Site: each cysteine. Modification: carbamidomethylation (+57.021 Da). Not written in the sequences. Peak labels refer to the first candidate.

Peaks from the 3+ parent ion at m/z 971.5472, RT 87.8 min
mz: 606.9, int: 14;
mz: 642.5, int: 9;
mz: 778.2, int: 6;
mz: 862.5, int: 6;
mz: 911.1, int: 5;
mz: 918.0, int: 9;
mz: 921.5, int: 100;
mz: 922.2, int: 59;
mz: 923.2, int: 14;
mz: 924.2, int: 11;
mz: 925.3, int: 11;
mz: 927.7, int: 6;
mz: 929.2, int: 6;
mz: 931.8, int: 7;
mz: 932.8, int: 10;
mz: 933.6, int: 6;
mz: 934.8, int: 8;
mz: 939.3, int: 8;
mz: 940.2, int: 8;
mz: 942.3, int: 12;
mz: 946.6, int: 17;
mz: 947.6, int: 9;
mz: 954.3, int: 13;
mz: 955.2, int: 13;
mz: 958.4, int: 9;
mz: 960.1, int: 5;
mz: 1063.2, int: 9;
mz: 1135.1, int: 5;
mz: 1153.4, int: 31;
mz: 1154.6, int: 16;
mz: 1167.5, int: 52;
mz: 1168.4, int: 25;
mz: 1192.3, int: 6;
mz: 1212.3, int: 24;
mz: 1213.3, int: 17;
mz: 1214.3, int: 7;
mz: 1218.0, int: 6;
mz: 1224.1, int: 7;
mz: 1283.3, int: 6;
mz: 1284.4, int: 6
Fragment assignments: 606.9 [y12^2+], 642.5 [y13^2+], 925.3 [y18^2+], 1167.5 [y22^2+], 1218.0 [y23^2+]
Peptide: GPNPITQEILKPDLIAPGVNILAGWTGK, probability 60% / anything else, probability 40%
Precursor neutral mass: 2911.620 Da

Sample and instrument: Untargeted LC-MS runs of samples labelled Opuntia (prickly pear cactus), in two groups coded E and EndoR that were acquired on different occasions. Digested with trypsin. The fragmentation method was CID. Fragment m/z values are accurate only to about 0.5.